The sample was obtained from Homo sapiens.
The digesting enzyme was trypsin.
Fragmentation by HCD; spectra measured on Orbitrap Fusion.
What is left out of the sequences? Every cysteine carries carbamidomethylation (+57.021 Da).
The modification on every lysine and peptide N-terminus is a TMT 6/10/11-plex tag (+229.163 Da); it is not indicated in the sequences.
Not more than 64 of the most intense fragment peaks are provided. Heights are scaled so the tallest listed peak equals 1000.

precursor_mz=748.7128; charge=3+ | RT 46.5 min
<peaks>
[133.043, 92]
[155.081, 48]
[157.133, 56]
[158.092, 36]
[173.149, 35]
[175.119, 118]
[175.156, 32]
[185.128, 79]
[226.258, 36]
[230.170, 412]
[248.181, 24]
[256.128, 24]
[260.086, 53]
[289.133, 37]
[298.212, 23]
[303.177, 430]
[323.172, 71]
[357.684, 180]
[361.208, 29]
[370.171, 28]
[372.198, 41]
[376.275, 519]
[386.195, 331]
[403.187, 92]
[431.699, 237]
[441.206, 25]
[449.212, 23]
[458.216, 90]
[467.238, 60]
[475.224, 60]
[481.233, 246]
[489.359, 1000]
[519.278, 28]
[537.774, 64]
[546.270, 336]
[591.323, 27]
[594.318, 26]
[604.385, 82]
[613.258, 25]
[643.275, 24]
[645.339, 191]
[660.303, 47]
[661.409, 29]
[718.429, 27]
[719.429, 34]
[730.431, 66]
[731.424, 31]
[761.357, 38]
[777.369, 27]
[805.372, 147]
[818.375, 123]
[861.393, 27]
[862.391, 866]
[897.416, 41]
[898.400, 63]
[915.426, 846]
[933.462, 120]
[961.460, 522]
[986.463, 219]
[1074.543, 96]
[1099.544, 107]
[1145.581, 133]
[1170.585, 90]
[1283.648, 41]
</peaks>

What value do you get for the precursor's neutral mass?
(m/z − 1.00728) × 3 = 2243.117 Da.

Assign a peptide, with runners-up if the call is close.
GSGDVCGVLALAPGTNAGDGAR [very strong]

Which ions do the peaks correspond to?
175.119,y1+
303.177,y3+
475.224,y5+
660.303,y7+
761.357,y8+
818.375,y9+
915.426,y10+
458.216,y10++
986.463,y11+
1099.544,y12+
1170.585,y13+
546.270,b4+
645.339,b5+
805.372,b6+
862.391,b7+
961.460,b8+
1074.543,b9+
1145.581,b10+
158.092,y1-NH3+
643.275,y7-NH3+
897.416,y10-H2O+
898.400,y10-NH3+
449.212,y10-H2O++
777.369,a6+
933.462,a8+
155.081,int(PG)
157.133,int(LA-CO)
185.128,int(LA)
256.128,int(PGT)
260.086,int(SGD)
298.212,int(LAL)
370.171,int(PGTN)
441.206,int(PGTNA)
133.043,C(cam) immonium
230.170,cleaved tag

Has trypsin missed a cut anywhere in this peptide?
No missed cleavages.

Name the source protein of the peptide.
Probable N-acetyltransferase 14 (NAT14, Q8WUY8), residues 103 to 124.

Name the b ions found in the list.
b4, b5, b6, b7, b8, b9 and b10.